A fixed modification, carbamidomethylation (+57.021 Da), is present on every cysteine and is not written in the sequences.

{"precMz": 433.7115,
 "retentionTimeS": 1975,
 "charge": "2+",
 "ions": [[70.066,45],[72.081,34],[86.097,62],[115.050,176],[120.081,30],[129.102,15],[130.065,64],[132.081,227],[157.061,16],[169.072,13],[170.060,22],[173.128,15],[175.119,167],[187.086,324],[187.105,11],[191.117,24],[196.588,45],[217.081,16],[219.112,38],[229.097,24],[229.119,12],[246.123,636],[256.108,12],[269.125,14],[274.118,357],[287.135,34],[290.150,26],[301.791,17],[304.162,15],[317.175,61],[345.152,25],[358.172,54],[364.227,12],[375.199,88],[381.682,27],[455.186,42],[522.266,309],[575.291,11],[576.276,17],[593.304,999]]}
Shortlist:
1) SWAFAER, probability 0.99
Modifications: none
Precursor mass error: +0.2 ppm
Matched intensity: 69%
Bond coverage: 5 of 6
From protein: Proteasome subunit beta (SMACR_00313, A0A8S9A878)
Organism: Sordaria macrospora
Order not shown by the fragments: S1-W2
Annotated peaks: 120.08 -> imm(F), 175.12 -> y1, 191.12 -> AF-CO internal, 219.11 -> AF internal, 246.12 -> a2, 256.11 -> b2-H2O, 274.12 -> b2, 287.14 -> y2-NH3, 290.15 -> AFA internal, 304.16 -> y2, 345.15 -> b3, 358.17 -> y3-NH3, 375.20 -> y3, 381.68 -> y6-NH3++, 522.27 -> y4, 575.29 -> y5-H2O, 576.28 -> y5-NH3, 593.30 -> y5

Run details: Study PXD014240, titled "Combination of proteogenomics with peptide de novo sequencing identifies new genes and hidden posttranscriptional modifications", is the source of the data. Sample source (organism): Sordaria macrospora. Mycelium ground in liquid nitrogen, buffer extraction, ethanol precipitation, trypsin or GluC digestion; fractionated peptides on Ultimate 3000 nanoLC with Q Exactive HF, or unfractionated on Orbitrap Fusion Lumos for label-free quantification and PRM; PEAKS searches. Conditions of this sample: strain: R19027 (wild type); genotype: wild type; genome: PRJNA391581; material: mycelium; time: 7 days; medium: BMM liquid medium; method: trypsin digestion, pH 8. Protein digestion was performed with trypsin.